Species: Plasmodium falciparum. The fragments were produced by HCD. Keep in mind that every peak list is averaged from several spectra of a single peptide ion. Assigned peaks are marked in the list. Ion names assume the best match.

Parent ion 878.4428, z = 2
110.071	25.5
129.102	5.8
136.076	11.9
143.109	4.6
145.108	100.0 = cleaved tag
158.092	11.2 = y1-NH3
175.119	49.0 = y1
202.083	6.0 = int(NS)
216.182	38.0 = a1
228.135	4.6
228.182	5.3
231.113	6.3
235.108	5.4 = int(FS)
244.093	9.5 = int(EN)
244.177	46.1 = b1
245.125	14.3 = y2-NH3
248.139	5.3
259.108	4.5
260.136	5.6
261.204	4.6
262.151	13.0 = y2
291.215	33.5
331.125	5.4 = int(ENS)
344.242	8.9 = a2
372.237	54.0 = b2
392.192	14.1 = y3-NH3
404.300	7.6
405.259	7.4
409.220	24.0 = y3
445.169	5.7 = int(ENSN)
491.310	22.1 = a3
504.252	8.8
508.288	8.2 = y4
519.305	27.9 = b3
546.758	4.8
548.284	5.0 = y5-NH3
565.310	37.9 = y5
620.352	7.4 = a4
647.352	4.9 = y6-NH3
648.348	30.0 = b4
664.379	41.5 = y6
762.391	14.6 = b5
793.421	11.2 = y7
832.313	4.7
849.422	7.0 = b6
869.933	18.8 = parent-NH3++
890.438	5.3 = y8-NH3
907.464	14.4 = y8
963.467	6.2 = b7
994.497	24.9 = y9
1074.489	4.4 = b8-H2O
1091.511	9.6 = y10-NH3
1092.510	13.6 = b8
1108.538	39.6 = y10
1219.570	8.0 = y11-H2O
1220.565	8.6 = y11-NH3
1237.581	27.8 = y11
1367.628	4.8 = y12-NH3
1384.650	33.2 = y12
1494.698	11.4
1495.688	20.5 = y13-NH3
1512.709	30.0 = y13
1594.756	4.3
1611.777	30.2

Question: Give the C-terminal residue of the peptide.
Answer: Arginine, R.

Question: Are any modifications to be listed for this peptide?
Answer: Yes. Modification entry: an iTRAQ 4-plex tag on the N-terminus.

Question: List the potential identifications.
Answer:
1. [iTRAQ4plex]-VQFENSNEVGVFSR - very high, 99%

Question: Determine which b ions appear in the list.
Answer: b1, b2, b3, b4, b5, b6, b7 and b8.